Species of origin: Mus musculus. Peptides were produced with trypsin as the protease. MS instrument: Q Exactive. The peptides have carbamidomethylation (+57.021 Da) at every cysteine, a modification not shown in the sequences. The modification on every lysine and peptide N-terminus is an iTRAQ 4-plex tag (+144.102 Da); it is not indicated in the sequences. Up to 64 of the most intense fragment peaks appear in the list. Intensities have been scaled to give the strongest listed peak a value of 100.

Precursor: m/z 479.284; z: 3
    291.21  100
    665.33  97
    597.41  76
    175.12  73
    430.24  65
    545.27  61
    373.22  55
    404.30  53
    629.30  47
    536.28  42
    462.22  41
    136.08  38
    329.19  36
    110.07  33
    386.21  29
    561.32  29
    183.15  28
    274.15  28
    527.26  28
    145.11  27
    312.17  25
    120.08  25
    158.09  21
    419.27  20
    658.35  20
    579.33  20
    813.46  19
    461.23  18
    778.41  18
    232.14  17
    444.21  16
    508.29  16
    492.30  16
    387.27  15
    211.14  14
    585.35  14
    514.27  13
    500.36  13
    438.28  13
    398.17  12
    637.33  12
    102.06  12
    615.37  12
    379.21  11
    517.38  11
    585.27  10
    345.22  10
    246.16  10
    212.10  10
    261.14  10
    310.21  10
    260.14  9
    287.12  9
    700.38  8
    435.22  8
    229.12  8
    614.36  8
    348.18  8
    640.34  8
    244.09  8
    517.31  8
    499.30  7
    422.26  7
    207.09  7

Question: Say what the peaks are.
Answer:
  145.11 cleaved tag
  158.09 y1-NH3
  175.12 y1
  232.14 b1
  310.21 internal-PIV
  329.19 b2
  386.21 b3
  387.27 y3
  398.17 internal-PGQD
  500.36 y4
  514.27 b4
  517.31 y9-NH3^2+
  597.41 y5
  629.30 b5

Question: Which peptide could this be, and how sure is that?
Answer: SPGQDPIPIVLR, firm, 99%